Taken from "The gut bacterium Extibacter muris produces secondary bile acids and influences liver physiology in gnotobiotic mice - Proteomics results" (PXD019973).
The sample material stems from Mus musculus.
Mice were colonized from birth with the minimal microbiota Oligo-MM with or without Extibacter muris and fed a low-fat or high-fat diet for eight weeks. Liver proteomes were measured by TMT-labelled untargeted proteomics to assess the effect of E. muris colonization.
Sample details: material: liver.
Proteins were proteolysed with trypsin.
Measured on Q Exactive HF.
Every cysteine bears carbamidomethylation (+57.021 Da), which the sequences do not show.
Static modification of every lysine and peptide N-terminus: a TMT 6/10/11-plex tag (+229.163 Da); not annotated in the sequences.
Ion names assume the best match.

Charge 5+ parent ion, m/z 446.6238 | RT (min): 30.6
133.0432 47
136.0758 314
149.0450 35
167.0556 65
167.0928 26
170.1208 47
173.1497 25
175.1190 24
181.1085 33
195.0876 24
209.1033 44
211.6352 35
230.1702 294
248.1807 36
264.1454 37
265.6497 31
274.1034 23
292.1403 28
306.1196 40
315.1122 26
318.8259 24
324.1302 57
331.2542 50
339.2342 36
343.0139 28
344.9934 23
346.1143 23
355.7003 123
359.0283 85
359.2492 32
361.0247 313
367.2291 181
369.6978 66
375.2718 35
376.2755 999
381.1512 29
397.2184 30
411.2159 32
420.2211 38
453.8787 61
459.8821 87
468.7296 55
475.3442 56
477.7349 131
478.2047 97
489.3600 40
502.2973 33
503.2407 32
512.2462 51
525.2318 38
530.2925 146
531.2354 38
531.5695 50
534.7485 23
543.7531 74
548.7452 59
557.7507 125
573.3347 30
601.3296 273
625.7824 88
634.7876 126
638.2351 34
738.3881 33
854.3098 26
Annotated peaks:
  376.28 y1 +K
  475.34 y2 +V
  367.23 b1 +H
  530.29 b2 +Y
  265.65 b2++
  601.33 b3 +A
  738.39 b4 +H
  369.70 b4++
  420.22 b5++ +T
  477.73 b6++ +D
  318.83 b6+++
  557.75 b7++ +C
  634.79 b9++ +PG
  531.24 b12+++ +HAD
  359.25 y1-NH3
  411.22 b5-H2O++
  468.73 b6-H2O++
  548.75 b7-H2O++
  625.78 b9-H2O++
  339.23 a1
  502.30 a2
  573.33 a3
  167.09 int GH-CO
  181.11 int AH-CO
  195.09 int GH
  209.10 int AH
  292.14 int PGH
  315.11 int CPG
  324.13 int HAD
  381.15 int GHAD
  478.20 int PGHAD
  133.04 C(cam) immonium
  136.08 Y immonium
  230.17 intact tag
  531.57 b12+++ isotope
Likeliest peptide: HYAHTDCPGHADYVK - 0.99
Chemical formula: C93[13C]8H147N25[15N]2O28S
Theoretical neutral mass: 2228.0839 Da
Mass error: -0.6 ppm
Explained intensity: 71%
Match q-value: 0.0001
Source protein: Elongation factor Tu, mitochondrial (Tufm, Q8BFR5)
Protein positions: 121-135
Species: Mus musculus
Residues whose order the peaks leave open: P8-G9, H10-D12